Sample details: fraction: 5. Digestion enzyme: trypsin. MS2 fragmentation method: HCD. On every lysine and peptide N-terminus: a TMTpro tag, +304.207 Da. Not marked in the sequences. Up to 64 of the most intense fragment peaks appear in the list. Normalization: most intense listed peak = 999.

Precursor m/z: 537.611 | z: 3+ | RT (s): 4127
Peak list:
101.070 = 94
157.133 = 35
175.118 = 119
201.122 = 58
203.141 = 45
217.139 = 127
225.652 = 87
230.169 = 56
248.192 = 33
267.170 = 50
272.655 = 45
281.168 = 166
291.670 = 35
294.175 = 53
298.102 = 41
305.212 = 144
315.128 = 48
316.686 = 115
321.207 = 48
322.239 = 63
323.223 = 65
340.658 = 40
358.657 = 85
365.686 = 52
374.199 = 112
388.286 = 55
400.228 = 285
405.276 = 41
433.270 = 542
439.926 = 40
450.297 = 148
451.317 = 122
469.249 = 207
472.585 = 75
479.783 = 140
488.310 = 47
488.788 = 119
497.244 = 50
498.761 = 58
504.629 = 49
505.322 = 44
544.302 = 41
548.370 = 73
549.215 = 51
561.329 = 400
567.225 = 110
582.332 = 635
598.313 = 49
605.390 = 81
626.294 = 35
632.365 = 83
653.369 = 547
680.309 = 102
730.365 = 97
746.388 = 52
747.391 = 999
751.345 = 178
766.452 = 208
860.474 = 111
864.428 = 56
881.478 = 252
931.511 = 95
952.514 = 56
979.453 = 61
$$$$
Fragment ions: 101.070 Q immonium | 175.118 y1 | 291.670 y5-98^2+ | 305.212 intact tag | 315.128 internal QAD | 340.658 y5^2+ | 400.228 y3 | 405.276 a1 | 433.270 b1 | 469.249 y4-98 | 544.302 b2-17 | 549.215 y4-18 | 561.329 b2 | 567.225 y4 | 582.332 y5-98 | 632.365 b3 | 653.369 y6-98 | 680.309 y5 | 730.365 b4-17 | 747.391 b4 | 751.345 y6 | 766.452 y7-98 | 860.474 b5 | 864.428 y7 | 881.478 y8-98 | 931.511 b6 | 952.514 y9-98 | 979.453 y8
Best hit: QQADLALS(+79.97)PQR
Probability correct: 99%
Elemental formula: C59[13C]7H113N18[15N]2O24P
Theoretical neutral mass: 1609.8150 Da
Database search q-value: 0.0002
Residues the ladder does not order: P9-Q10